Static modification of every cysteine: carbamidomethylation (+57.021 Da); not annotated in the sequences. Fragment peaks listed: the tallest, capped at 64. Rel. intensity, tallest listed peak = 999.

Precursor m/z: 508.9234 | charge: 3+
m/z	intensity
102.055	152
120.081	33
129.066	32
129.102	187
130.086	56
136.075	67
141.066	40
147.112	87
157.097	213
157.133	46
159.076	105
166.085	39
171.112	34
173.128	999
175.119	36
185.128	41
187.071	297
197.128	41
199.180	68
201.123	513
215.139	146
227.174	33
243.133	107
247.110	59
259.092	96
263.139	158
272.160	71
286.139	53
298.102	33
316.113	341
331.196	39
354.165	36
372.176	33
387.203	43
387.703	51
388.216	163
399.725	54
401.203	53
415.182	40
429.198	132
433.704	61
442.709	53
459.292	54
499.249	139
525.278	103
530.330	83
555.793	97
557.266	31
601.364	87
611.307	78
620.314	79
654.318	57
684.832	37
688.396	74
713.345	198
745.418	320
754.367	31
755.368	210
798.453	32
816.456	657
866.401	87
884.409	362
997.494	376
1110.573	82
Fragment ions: 147.112 is y1 | 331.196 is y3 | 388.216 is y4 | 525.278 is y5 | 263.139 is y5++ | 654.318 is y6 | 755.368 is y7 | 884.409 is y8 | 442.709 is y8++ | 997.494 is y9 | 499.249 is y9++ | 1110.573 is y10 | 555.793 is y10++ | 620.314 is y11++ | 684.832 is y12++ | 713.345 is y13++ | 157.097 is b2 | 286.139 is b3 | 415.182 is b4 | 130.086 is y1-NH3 | 866.401 is y8-H2O | 433.704 is y8-H2O++ | 611.307 is y11-H2O++ | 129.102 is a2 | 298.102 is int GEE-H2O | 316.113 is int GEE | 354.165 is int EEI-H2O | 372.176 is int EEI | 429.198 is int GEEI | 102.055 is immonium E
Putative IDs:
  VGEEIIETEHGPSK, secure, 99%
Modifications: none | Mass error: +1.1 ppm | Share of listed intensity explained: 46% | Backbone bonds with an ion: 12 of 13 | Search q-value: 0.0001
Probable second peptide in the scan: SLAGSAAAGALK [z=2] - 201.123 is b2 | 272.160 is b3 | 459.292 is y5 | 530.330 is y6 | 601.364 is y7 | 688.396 is y8 | 745.418 is y9 | 816.456 is y10

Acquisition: The sample is from Marchantia polymorpha. Sample conditions: run type: fraction series; material: thallus with rhizoids; pooled conditions: Tak-1, Tak-2, Mpfer-1, Mpmri-1; extract: strong cation exchange fractionation; fraction: SCX fraction 5. Proteolysis was carried out with trypsin. Instrument: Q Exactive Plus, HCD.